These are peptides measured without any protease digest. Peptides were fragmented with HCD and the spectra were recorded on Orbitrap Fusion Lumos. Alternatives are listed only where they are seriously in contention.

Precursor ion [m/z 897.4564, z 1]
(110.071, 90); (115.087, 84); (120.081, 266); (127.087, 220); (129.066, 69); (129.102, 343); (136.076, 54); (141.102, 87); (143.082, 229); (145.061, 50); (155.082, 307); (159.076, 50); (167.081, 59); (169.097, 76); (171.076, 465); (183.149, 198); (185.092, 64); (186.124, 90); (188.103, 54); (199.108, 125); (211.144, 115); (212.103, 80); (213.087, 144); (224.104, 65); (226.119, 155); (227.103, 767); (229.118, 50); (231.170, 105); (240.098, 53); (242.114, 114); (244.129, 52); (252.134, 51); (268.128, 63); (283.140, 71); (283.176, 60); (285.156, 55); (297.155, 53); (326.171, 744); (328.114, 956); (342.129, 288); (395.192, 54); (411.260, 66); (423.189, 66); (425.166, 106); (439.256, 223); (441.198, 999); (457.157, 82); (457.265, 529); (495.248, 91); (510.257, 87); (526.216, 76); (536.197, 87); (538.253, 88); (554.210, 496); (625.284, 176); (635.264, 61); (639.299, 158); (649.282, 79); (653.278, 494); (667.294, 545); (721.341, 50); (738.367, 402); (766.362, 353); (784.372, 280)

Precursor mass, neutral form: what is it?
896.449 Da; that is (m/z − 1.00728) times 1.

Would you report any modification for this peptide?
No modifications to list.

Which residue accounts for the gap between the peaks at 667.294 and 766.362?
The gap equals 99.068 and corresponds to valine (V), which has a residue mass of 99.068.

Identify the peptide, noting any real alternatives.
1. LPDDPEVL - firm

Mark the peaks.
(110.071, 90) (n/a); (115.087, 84) (n/a); (120.081, 266) (n/a); (127.087, 220) (n/a); (129.066, 69) (n/a); (129.102, 343) (n/a); (136.076, 54) (n/a); (141.102, 87) (n/a); (143.082, 229) (n/a); (145.061, 50) (n/a); (155.082, 307) (n/a); (159.076, 50) (n/a); (167.081, 59) (n/a); (169.097, 76) (n/a); (171.076, 465) (n/a); (183.149, 198) (a2); (185.092, 64) (n/a); (186.124, 90) (n/a); (188.103, 54) (n/a); (199.108, 125) (n/a); (211.144, 115) (b2); (212.103, 80) (n/a); (213.087, 144) (n/a); (224.104, 65) (n/a); (226.119, 155) (n/a); (227.103, 767) (n/a); (229.118, 50) (n/a); (231.170, 105) (y2); (240.098, 53) (n/a); (242.114, 114) (n/a); (244.129, 52) (n/a); (252.134, 51) (n/a); (268.128, 63) (n/a); (283.140, 71) (n/a); (283.176, 60) (n/a); (285.156, 55) (n/a); (297.155, 53) (n/a); (326.171, 744) (b3); (328.114, 956) (PDD internal); (342.129, 288) (DPE internal); (395.192, 54) (n/a); (411.260, 66) (n/a); (423.189, 66) (b4-H2O); (425.166, 106) (PDDP internal); (439.256, 223) (y4-H2O); (441.198, 999) (b4); (457.157, 82) (DDPE internal); (457.265, 529) (y4); (495.248, 91) (n/a); (510.257, 87) (a5); (526.216, 76) (n/a); (536.197, 87) (n/a); (538.253, 88) (b5); (554.210, 496) (PDDPE internal); (625.284, 176) (n/a); (635.264, 61) (n/a); (639.299, 158) (a6); (649.282, 79) (b6-H2O); (653.278, 494) (PDDPEV internal); (667.294, 545) (b6); (721.341, 50) (n/a); (738.367, 402) (a7); (766.362, 353) (b7); (784.372, 280) (y7)

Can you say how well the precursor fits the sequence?
Calculated m/z 897.4564 implies an error of 0.0 ppm.

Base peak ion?
You are looking at b4 at m/z 441.198, which corresponds to the first 4 residues (LPDD), charge 1+.